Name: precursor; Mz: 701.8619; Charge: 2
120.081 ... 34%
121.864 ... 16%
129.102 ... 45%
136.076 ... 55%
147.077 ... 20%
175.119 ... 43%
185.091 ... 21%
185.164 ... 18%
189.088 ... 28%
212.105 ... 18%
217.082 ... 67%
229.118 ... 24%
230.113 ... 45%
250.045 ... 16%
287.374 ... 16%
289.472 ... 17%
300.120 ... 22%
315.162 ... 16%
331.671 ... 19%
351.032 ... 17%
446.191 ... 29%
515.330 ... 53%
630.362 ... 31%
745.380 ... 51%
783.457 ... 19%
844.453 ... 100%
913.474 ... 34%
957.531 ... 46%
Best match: TDTQIVDDLNIR (99%)
Molecular formula: C58H99N17O23
Precursor mass error: -0.5 ppm
Peptide ends: one end was not made by the enzyme
Matched peaks: y1+ +R = 175.119, y4+ +LNI = 515.330, y5+ +D = 630.362, y6+ +D = 745.380, y7+ +V = 844.453, y8+ +I = 957.531, b2+ +TD = 217.082, b4+ +TQ = 446.191, b3-H2O+ = 300.120, a2+ = 189.088, int TQ-H2O = 212.105, int DL = 229.118, int TQ = 230.113

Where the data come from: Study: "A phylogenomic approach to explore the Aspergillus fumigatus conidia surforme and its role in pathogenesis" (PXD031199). Sample details: material: conidial surface peptides (trypsin shaving); medium: potato dextrose agar. The protease used was trypsin. Instrument: Q Exactive HF.